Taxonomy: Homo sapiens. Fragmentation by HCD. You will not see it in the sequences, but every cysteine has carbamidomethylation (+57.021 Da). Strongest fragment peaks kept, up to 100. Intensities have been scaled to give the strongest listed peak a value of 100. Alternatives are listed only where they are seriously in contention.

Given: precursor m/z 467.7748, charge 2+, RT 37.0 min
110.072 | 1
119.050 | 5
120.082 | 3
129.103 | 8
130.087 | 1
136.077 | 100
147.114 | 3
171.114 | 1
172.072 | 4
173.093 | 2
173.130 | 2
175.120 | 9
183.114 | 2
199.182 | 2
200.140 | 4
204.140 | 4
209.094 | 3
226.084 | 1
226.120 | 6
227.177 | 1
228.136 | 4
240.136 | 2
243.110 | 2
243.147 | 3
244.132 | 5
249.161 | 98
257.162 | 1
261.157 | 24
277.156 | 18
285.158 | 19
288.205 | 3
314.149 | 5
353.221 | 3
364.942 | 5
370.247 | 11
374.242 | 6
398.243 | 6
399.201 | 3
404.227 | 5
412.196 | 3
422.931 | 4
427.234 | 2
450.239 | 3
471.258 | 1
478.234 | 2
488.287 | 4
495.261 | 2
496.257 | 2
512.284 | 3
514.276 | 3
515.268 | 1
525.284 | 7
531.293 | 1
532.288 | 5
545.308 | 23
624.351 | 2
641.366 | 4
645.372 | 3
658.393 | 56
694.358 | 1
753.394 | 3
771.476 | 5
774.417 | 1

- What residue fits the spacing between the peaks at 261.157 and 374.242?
  The interval measures 113.085 and matches leucine or isoleucine (L/I), residue mass 113.084.

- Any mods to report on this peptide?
  No.

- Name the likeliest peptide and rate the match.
  1. YLLGNINK (0.99)

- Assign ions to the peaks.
  - 129.103: y1-H2O
- 130.087: y1-NH3
- 136.077: immonium Y
- 147.114: y1
- 171.114: internal LG
- 172.072: internal GN
- 199.182: internal LL-CO
- 200.140: internal NI-CO
- 227.177: internal LL
- 228.136: internal NI
- 243.147: y2-H2O
- 244.132: y2-NH3
- 249.161: a2
- 261.157: y2
- 277.156: b2
- 285.158: internal LGN
- 374.242: y3
- 398.243: internal LLGN
- 399.201: internal GNIN
- 471.258: y4-NH3
- 488.287: y4
- 545.308: y5
- 641.366: y6-NH3
- 658.393: y6
- 771.476: y7

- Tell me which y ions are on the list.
  y1, y2, y3, y4, y5, y6 and y7.